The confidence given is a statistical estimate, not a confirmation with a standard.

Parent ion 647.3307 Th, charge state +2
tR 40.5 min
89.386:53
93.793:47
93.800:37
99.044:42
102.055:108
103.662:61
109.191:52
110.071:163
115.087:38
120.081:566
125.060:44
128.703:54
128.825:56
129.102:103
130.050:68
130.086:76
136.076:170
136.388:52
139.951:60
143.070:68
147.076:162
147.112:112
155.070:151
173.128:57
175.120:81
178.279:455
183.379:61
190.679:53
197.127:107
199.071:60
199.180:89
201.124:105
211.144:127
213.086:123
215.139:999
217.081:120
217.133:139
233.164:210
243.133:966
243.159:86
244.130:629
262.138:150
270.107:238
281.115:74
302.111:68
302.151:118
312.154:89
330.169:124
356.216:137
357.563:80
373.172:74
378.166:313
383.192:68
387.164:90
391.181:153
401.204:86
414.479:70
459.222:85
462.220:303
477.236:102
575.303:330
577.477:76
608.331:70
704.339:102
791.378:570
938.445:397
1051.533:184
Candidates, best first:
- LELFSELAEDK: almost certain, 99%
Modifications: none; Molecular formula: C58H92N12O21; Matched intensity: 58%; Backbone bonds with an ion: 9 of 10; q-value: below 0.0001; From protein: Heat shock protein HSP 90-beta (HSP90AB1, P08238); Residues: 413-423; Specificity: one end was not made by the enzyme
Assignments:
147.112: y1 +K
262.138: y2 +D
391.181: y3 +E
462.220: y4 +A
575.303: y5 +L
704.339: y6 +E
791.378: y7 +S
938.445: y8 +F
1051.533: y9 +L
243.133: b2 +LE
356.216: b3 +L
129.102: y1-H2O
130.086: y1-NH3
244.130: y2-H2O
373.172: y3-H2O
215.139: a2
199.071: internal SE-H2O
217.081: internal SE
401.204: internal SELA
477.236: internal ELFS
102.055: imm(E)
120.081: imm(F)

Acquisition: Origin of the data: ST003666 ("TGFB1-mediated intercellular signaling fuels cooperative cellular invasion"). Species sampled: Homo sapiens. Experimental condition: material: conditioned medium; strain: leader subpopulation. The protease used was trypsin. Tandem mass spectra were obtained on Thermo Orbitrap Fusion Lumos Tribrid by means of HCD fragmentation.